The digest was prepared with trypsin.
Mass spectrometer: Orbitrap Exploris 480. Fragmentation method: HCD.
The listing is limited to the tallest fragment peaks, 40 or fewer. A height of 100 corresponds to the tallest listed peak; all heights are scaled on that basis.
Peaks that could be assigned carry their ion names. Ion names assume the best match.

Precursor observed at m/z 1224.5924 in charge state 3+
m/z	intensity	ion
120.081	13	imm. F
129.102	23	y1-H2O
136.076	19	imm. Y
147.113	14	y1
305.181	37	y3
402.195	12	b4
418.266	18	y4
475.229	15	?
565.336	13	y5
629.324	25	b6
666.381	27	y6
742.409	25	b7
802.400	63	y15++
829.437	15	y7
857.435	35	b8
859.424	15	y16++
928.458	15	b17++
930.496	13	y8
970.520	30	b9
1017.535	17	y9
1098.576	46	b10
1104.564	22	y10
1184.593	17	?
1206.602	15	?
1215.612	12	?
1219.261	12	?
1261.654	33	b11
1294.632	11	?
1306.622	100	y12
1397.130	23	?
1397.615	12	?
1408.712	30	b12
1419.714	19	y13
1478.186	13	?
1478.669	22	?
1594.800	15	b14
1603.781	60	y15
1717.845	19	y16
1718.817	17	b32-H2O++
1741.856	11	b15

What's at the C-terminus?
Lysine, symbol K.

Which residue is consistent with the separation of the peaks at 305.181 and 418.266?
Here the gap is 113.085, a match for leucine or isoleucine (L/I) with its residue mass of 113.084.

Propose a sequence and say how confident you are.
KASDNILDLQYFGEFGGVNPSISDSSTYTFISAK
Probability correct: 90%
Lower-ranked matches: nothing close

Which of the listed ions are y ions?
y1, y3, y4, y5, y6, y7, y8, y9, y10, y12, y13, y15 and y16.

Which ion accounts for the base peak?
The identity of the m/z 1306.622 peak is y12: the last 12 residues (SDSSTYTFISAK), charge 1+.

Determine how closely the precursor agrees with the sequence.
The deviation from the calculated m/z of 1224.5966 is -3.4 ppm.

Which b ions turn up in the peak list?
b4, b6, b7, b8, b9, b10, b11, b12, b14, b15 and b17.